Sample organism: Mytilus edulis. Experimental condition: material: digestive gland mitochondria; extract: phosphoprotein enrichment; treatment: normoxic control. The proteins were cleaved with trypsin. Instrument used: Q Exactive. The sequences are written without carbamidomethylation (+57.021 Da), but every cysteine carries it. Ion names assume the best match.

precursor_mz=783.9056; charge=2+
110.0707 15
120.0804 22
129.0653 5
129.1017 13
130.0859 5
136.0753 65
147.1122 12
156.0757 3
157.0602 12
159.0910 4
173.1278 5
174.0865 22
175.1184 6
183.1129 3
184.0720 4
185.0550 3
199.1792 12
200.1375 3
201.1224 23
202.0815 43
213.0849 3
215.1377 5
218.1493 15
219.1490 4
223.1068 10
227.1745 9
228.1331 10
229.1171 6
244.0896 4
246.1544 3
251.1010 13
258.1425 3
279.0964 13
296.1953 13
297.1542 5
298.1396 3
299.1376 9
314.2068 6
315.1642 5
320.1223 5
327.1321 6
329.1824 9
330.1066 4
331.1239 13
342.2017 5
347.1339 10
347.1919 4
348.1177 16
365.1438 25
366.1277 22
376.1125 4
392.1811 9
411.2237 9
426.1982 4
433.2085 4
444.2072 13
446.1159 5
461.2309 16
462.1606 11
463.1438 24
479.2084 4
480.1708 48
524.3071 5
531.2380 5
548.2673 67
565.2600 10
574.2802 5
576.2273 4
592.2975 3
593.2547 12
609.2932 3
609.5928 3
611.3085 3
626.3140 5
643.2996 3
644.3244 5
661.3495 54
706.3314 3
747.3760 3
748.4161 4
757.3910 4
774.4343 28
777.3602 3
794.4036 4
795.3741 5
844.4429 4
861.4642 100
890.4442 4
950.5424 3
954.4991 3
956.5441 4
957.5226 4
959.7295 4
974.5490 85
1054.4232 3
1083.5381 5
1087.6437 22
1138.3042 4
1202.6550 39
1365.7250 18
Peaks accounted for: y1 +K = 147.1122; y2 +A = 218.1493; y3 +E = 347.1919; y4 +N = 461.2309; y5 +S = 548.2673; y6 +I = 661.3495; y7 +I = 774.4343; y8 +S = 861.4642; y9 +L = 974.5490; y11 +DI = 1202.6550; y12 +Y = 1365.7250; b2 +NS = 202.0815; b3 +Y = 365.1438; b4 +D = 480.1708; b5 +I = 593.2547; b6 +L = 706.3314; y1-H2O = 129.1017; y1-NH3 = 130.0859; y2-H2O = 200.1375; y2-NH3 = 201.1224; y3-H2O = 329.1824; y4-NH3 = 444.2072; y5-NH3 = 531.2380; y6-NH3 = 644.3244; y8-NH3 = 844.4429; y9-H2O = 956.5441; y9-NH3 = 957.5226; b2-H2O = 184.0720; b2-NH3 = 185.0550; b3-H2O = 347.1339; b3-NH3 = 348.1177; b4-H2O = 462.1606; b4-NH3 = 463.1438; b5-NH3 = 576.2273; a2 = 174.0865; a5 = 565.2600; IL-CO internal = 199.1792; SY-CO internal = 223.1068; IL internal = 227.1745; DI internal = 229.1171; NE internal = 244.0896; SY internal = 251.1010; YD internal = 279.0964; ILS-H2O internal = 296.1953; ISN-H2O internal = 297.1542; ILS internal = 314.2068; ISN internal = 315.1642; SNE internal = 331.1239; DIL internal = 342.2017; SYD internal = 366.1277; YDI internal = 392.1811; SYDI internal = 479.2084; imm Y = 136.0753
Peptide: NSYDILSIISNEAK, high
PTMs: none
Chemical formula: C68H111N17O25
Theoretical neutral mass: 1565.7937 Da
Cleavages seen: 12 of 13
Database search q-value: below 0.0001
From protein: PEX11B (MEDL_18289, A0A8S3R3V8)
Protein's organism: Mytilus edulis
Precursor neutral mass: 1565.797 Da